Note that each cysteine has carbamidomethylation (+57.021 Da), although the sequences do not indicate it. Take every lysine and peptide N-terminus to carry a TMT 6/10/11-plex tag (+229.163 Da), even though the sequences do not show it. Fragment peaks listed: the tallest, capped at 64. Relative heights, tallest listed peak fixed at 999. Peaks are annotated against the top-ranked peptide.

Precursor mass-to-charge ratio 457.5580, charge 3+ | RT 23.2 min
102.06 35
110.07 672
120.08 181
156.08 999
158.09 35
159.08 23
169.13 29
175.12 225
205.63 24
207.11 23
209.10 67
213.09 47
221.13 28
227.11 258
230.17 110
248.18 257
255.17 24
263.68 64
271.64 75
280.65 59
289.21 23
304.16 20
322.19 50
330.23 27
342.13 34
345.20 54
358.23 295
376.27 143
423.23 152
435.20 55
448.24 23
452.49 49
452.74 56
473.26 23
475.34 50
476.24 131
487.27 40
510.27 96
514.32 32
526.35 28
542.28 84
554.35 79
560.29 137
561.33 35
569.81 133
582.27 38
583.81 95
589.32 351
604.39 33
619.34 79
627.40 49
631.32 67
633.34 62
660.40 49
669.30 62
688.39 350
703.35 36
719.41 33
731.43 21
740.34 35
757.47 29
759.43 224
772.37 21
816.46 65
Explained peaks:
102.06 → E immonium
120.08 → F immonium
158.09 → y1-NH3
175.12 → y1
230.17 → whole tag
304.16 → y2
435.20 → y3
473.26 → b3
542.28 → b4-H2O
560.29 → b4
582.27 → y4
631.32 → b5
669.30 → y5
740.34 → y6
Best candidate: GGESAASFMER, probability 99%
Molecular formula: C54[13C]4H92N15[15N]O20S; Calculated monoisotopic mass: 1369.6499 Da; Mass error: +1.7 ppm; Organism: Oceanidesulfovibrio marinus; Observed mass: 1369.652 Da; Residues whose order the peaks leave open: G1-E3
Likely co-fragmented peptide: QPVPDEVK/3 at m/z 457.27, with y1 376.27, y2 475.34, b3 554.35, y3 604.39, y4 719.41, y5 816.46

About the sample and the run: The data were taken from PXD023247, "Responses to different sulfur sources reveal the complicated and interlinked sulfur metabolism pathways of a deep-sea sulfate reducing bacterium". Derived from Oceanidesulfovibrio marinus. The protease here was trypsin. Instrument: Q Exactive Plus (fragmentation by HCD).